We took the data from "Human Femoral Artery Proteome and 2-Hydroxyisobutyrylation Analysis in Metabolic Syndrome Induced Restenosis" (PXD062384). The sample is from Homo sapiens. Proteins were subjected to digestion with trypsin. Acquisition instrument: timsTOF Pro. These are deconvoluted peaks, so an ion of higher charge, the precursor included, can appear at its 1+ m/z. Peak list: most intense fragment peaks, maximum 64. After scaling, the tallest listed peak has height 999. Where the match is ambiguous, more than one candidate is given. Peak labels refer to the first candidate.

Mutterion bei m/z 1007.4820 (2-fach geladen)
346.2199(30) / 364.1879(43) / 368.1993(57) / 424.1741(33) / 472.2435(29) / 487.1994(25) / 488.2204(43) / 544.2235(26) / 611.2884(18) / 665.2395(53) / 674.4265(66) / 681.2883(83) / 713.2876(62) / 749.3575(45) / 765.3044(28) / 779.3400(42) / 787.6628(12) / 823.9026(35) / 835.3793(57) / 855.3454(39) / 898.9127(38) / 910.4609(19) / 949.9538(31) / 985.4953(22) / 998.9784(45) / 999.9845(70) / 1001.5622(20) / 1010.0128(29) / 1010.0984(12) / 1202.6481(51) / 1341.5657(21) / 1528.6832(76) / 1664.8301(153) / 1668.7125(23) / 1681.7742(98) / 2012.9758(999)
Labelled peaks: {"y9": 1001.5622, "y12 +SGG": 1202.6481, "y16": 1664.8301, "b3 +WYH": 487.1994, "b4 +G": 544.2235, "b5 +H": 681.2883, "b12": 1341.5657, "b16^2": 898.9127, "y16-H2O^2": 823.9026, "b13-NH3^2": 713.2876, "precursor-NH3^2": 998.9784}
Plausible peptides: {"WYHGHMSGGQAETLLQAK": "90%"}
Modified residues: none
Formula: C89H132N26O26S
Mass error: -1.6 ppm
Share of listed intensity explained: 22%
Protein: Tyrosine-protein phosphatase non-receptor type 6 (PTPN6, P29350)
Observed mass: 2012.949 Da